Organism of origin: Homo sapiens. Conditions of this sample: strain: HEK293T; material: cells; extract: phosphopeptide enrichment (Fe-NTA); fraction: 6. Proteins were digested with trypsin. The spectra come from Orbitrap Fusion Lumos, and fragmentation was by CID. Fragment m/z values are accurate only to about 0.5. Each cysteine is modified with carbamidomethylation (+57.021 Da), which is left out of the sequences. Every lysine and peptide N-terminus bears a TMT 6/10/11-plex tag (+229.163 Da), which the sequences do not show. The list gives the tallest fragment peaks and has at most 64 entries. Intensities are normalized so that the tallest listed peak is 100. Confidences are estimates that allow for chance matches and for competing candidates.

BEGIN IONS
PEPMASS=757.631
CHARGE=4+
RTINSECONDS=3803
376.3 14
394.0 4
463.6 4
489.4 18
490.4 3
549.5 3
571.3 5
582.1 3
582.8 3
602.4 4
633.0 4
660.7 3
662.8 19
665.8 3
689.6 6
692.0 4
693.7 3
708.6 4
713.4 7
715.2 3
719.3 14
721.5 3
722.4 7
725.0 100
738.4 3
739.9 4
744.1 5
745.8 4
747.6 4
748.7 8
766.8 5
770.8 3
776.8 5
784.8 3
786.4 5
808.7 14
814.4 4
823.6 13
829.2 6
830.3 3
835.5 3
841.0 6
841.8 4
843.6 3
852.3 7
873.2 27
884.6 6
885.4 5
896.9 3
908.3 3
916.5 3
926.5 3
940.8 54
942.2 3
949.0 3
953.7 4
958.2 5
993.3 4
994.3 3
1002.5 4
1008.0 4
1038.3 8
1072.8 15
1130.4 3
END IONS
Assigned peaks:
y1 +K 376.3
y2 +I 489.4
y3 +L 602.4
y4 +S 689.6
y5 +P 786.4
y6 +S[+79.9663] 953.7
y12^2 748.7
b14^2 823.6
b15^2 +V 873.2
y7-H3PO4 926.5
b20-H3PO4^2 1072.8
y2 iso1 490.4
Top candidate: SSSSSSQPEHSAMLVSTAAS[+79.9663]PSLIK
Probability: 0.95
Molecular formula: C119[13C]8H214N31[15N]2O47PS; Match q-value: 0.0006; Source protein: Lamina-associated polypeptide 2, isoform alpha (TMPO, P42166); Residues: 291-315; Organism: Homo sapiens; Observed mass: 3026.495 Da; Residues the ladder does not order: S1-M13, S16-A19